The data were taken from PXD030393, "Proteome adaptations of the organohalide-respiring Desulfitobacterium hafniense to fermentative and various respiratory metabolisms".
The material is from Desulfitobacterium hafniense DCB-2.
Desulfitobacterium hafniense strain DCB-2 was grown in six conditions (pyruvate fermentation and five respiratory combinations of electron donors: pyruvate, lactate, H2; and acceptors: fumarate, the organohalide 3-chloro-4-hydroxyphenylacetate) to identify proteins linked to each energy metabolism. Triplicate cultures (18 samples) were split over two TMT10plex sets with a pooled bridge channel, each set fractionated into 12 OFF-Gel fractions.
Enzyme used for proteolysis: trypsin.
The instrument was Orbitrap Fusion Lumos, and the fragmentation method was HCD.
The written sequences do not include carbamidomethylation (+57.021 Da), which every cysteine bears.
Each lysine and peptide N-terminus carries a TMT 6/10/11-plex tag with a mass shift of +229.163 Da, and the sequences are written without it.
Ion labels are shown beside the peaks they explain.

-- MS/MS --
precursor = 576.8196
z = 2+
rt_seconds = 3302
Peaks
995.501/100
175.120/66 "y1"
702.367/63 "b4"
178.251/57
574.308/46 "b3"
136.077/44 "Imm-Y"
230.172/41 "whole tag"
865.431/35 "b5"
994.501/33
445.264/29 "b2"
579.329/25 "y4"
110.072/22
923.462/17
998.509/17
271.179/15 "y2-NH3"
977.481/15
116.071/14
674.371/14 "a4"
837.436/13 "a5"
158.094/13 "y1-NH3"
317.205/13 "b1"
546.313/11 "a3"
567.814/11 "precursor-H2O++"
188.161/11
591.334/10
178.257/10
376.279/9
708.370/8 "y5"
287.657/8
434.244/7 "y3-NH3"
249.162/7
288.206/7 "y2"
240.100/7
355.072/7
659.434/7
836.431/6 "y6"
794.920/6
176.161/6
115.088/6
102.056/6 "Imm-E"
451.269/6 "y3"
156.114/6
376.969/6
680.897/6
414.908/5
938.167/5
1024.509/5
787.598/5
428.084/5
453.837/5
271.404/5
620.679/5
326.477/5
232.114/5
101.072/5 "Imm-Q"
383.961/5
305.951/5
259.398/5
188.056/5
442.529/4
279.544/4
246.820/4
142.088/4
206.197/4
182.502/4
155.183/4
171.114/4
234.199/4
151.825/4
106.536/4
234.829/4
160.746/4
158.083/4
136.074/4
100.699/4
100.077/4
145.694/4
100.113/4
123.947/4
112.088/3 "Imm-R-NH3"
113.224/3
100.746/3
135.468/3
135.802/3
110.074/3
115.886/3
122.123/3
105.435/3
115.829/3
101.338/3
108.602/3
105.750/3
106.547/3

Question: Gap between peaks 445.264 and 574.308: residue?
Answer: Subtraction gives 129.044, which matches the residue mass of glutamate (E) (129.043).

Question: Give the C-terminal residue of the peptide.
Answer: It is arginine (R).

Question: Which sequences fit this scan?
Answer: SQEQYLR - near certain

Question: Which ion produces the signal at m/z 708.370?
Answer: m/z 708.370 is assigned as y5, that is, the last 5 residues (EQYLR), charge 1+.